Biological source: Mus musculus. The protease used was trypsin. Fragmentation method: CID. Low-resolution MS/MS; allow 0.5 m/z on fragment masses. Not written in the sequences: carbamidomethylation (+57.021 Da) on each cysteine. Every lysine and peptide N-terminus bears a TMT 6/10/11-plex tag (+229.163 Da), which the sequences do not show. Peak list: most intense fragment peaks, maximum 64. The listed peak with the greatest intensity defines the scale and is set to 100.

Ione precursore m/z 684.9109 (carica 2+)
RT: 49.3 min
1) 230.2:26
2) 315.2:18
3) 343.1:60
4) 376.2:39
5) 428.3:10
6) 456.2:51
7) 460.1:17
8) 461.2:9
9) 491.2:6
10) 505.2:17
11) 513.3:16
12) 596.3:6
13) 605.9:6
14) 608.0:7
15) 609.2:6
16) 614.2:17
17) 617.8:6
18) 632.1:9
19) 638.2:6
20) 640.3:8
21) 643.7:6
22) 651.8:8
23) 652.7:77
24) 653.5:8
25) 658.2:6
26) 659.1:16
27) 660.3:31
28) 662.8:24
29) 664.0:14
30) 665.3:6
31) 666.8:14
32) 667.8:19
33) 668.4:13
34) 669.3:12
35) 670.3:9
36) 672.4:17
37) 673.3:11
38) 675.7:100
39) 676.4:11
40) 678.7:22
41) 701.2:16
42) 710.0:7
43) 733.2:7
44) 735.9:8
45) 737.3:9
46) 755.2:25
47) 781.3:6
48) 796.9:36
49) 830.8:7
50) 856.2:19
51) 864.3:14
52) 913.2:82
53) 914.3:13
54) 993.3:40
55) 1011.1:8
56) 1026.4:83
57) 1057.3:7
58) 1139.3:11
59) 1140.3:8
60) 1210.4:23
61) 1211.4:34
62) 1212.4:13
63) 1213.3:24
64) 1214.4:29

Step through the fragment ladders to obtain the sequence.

Precursor m/z 684.9109, charge 2+, neutral mass 1367.807 Da.

In the y series, reading runs from the C-terminus and begins at water plus a proton (19.018):
y1 376.2: +357.2 = K(+229.16)
y2 505.2: +129.0 = E
y3 668.4: +163.2 = Y
y4 755.2: +86.8 = S
y5 856.2: +101.0 = T
y6 913.2: +57.0 = G
y7 1026.4: +113.2 = L/I
MH+ - last y ion: 342.4 = L/I with the terminal +229.16

b fragments, read from the N-terminus, starting with one proton (1.007):
b1 343.1: +342.1 = L/I with the terminal +229.16
b2 456.2: +113.1 = L/I
b3 513.3: +57.1 = G
b4 614.2: +100.9 = T
b5 701.2: +87.0 = S
b6 864.3: +163.1 = Y
b7 993.3: +129.0 = E
Difference between MH+ less water and the last b ion: 357.5 = K(+229.16)

The peptide assignment is LIGTSYEK, for which the calculated mass is 1367.807 Da. The masses do not tell L from I, so that choice is not read from the ladders.

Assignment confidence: secure, 99%
Assigned peaks: a1 at 315.2 | b1 at 343.1 | y1 at 376.2 | a2 at 428.3 | b2 at 456.2 | y2 at 505.2 | b3 at 513.3 | b4-H2O at 596.3 | b4 at 614.2 | y3 at 668.4 | p-H2O++ at 675.7 | b5 at 701.2 | y4-H2O at 737.3 | y4 at 755.2 | y5 at 856.2 | b6 at 864.3 | y6 at 913.2 | y6 iso1 at 914.3 | b7 at 993.3 | y7 at 1026.4